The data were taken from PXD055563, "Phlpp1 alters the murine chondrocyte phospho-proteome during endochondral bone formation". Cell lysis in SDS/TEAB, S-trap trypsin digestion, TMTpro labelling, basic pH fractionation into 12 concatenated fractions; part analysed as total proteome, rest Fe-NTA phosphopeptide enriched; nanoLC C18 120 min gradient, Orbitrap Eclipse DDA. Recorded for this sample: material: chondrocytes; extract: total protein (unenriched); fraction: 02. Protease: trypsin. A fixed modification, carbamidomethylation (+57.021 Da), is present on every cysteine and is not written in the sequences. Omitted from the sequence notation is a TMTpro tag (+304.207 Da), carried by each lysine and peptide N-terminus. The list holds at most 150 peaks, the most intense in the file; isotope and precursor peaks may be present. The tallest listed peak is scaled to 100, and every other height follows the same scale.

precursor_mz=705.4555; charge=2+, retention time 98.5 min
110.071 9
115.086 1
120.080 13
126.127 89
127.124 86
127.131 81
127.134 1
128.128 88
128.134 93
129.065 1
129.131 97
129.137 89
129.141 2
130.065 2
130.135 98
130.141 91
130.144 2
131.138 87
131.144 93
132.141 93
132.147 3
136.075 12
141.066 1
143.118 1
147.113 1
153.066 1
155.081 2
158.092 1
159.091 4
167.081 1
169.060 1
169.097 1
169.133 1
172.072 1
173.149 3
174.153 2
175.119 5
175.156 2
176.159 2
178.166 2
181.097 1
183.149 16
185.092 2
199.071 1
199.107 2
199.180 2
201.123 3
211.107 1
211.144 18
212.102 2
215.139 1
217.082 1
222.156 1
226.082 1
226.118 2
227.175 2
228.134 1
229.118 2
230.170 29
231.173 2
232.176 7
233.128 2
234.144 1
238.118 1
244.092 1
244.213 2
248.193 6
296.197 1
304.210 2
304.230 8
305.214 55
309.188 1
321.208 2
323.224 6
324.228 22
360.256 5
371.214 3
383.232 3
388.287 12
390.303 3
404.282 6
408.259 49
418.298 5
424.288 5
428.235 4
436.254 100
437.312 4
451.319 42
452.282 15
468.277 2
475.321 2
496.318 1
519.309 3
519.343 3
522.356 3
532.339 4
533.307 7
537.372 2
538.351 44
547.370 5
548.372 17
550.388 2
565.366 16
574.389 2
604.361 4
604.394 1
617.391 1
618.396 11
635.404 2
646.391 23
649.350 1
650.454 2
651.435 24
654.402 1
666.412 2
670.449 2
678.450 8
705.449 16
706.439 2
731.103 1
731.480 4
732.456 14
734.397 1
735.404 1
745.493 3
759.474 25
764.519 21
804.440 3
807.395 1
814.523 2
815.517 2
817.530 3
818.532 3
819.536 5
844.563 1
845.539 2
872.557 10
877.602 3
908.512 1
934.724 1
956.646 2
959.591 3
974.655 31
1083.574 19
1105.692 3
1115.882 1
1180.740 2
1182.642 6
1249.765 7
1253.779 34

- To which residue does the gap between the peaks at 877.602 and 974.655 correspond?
  The interval measures 97.053 and matches proline (P), residue mass 97.053.

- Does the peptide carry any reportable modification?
  No reportable modification.

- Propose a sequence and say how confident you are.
  MPILISK
ID confidence: 0.99

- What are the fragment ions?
  126.127: reporter
127.124: reporter
127.131: reporter
127.134: reporter
128.128: reporter
128.134: reporter
129.131: reporter
129.137: reporter
129.141: reporter
130.135: reporter
130.141: reporter
130.144: reporter
131.138: reporter
131.144: reporter
132.141: reporter
132.147: reporter
183.149: PI-CO internal
199.180: IL-CO internal
201.123: IS internal
211.144: PI internal
227.175: IL internal
305.214: cleaved tag
324.228: PIL internal
408.259: a(1)
436.254: b(1)
437.312: PILI internal
451.319: y(1)
533.307: b(2)
538.351: y(2)
618.396: a(3)
646.391: b(3)
651.435: y(3)
731.480: a(4)
759.474: b(4)
764.519: y(4)
844.563: a(5)
872.557: b(5)
877.602: y(5)
956.646: y(6)-H2O
959.591: b(6)
974.655: y(6)